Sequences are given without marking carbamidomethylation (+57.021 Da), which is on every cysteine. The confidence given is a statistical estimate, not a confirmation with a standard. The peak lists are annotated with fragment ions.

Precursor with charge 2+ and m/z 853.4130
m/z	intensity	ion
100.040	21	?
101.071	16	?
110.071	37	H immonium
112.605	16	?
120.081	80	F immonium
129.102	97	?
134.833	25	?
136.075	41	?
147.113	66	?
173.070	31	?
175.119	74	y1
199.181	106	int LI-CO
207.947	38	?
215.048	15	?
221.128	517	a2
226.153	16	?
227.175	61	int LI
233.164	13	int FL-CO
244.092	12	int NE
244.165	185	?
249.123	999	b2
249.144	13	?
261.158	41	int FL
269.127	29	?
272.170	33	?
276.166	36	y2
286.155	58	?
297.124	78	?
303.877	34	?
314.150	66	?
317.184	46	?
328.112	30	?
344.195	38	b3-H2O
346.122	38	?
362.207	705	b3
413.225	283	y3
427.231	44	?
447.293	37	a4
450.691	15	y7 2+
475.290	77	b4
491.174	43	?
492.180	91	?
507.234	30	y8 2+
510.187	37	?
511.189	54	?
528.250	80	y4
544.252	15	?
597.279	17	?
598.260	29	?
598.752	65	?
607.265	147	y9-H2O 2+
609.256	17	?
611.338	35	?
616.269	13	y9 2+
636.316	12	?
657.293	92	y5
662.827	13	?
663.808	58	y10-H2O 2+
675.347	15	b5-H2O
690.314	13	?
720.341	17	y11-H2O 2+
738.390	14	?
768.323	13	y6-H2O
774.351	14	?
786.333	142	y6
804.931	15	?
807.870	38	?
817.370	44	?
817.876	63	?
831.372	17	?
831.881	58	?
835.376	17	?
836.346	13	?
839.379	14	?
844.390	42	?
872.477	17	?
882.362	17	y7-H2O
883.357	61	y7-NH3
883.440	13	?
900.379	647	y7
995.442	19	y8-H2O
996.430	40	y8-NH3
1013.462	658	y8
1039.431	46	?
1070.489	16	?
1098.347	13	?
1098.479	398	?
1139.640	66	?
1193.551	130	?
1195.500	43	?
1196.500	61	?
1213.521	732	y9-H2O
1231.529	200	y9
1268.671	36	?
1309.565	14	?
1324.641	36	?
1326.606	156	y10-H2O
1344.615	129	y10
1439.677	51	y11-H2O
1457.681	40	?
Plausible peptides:
1) TFLIW[+31.9898]INEEDHTR	90%
Modifications: dioxidation on W5; Elemental formula: C76H112N20O25; Mass error: +0.4 ppm; Species: Homo sapiens; Measured neutral mass: 1704.811 Da; Residues whose order the peaks leave open: T1-F2

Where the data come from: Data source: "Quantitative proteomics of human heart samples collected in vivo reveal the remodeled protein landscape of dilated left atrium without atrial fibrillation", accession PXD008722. Sample source (organism): Homo sapiens. Proteins were cut into peptides with trypsin. The measurements used Q Exactive as the mass spectrometer and HCD for fragmentation.